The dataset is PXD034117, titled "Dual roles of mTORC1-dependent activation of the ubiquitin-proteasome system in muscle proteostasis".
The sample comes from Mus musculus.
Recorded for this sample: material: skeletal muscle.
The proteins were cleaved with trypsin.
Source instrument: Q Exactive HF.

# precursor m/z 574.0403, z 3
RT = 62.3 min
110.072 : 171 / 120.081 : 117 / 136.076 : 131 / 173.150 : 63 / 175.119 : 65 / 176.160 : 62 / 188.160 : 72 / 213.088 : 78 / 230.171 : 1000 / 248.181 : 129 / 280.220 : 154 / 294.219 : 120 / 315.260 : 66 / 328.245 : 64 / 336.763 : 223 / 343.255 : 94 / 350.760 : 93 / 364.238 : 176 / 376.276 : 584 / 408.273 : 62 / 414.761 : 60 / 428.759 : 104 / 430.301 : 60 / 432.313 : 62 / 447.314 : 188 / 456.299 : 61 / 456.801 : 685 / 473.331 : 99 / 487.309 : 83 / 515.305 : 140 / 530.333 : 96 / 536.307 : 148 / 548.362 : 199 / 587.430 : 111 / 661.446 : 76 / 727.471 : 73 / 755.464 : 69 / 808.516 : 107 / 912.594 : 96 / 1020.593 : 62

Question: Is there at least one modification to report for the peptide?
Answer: Yes, the peptide is modified: a TMT 6/10/11-plex tag on the N-terminus, a TMT 6/10/11-plex tag on K1 and a TMT 6/10/11-plex tag on K9.

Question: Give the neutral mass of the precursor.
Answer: 1719.099 Da, calculated as (m/z − 1.00728) × 3.

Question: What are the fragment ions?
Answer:
376.276 → y1 +K(+229.16)
447.314 → y2 +A
548.362 → y3 +T
661.446 → y4 +L
808.516 → y5 +F
1020.593 → y7 +PD
587.430 → b1 +(+229.16)-K(+229.16)
294.219 → b1^2+
350.760 → b2^2+ +L
912.594 → b4 +PD
456.801 → b4^2+
530.333 → b5^2+ +F
213.088 → int PD
120.081 → Imm-F
230.171 → cleaved tag

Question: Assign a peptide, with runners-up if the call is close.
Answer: (+229.16)-K(+229.16)LPDFLTAK(+229.16)
Match probability: 0.99

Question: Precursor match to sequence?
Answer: Theoretical m/z 574.0374; mass error +5.1 ppm.

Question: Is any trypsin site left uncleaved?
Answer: Cleavage was missed after K1, for a total of 1.

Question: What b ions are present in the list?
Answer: b1, b2, b4 and b5.

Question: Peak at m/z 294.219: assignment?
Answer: Identity of m/z 294.219: b1^2+ - the first residue (K), charge 2+.